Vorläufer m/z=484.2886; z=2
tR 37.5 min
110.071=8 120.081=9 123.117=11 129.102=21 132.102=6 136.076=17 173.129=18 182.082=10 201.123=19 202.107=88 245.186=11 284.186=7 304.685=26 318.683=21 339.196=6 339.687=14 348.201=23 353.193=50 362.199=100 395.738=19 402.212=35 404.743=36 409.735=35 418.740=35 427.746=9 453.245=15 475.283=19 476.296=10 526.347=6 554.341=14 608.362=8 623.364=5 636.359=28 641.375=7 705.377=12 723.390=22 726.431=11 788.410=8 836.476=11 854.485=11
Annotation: 132.102: y1; 245.186: y2; 726.431: y6; 854.485: y7; 427.746: y7^2+; 636.359: b5; 318.683: b5^2+; 723.390: b6; 362.199: b6^2+; 836.476: b7; 418.740: b7^2+; 705.377: b6-18; 353.193: b6-18^2+; 409.735: b7-18^2+; 608.362: a5; 475.283: parent-18^2+; 173.129: SL-28 internal; 201.123: SL internal; 110.071: immonium H
First choice: LQRTHSLL, 0.99
Calculated monoisotopic mass: 966.5611 Da
Precursor mass error: +1.6 ppm
Intensity explained: 53%
Bonds covered: 5 of 7
Protein match: Ribonuclease 4 (RNASE4, P34096)
Residues: 3-10

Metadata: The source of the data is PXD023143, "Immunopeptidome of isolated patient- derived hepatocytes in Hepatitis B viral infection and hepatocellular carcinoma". The origin of the sample is Homo sapiens. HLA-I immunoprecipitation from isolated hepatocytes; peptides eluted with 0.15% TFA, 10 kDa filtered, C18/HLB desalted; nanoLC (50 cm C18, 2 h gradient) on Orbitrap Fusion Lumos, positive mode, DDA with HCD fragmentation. Experimental condition: extract: HLA-I bound peptides (immunoprecipitation). Prep note: protease digestion skipped. The spectra come from Orbitrap Fusion Lumos, and fragmentation was by HCD.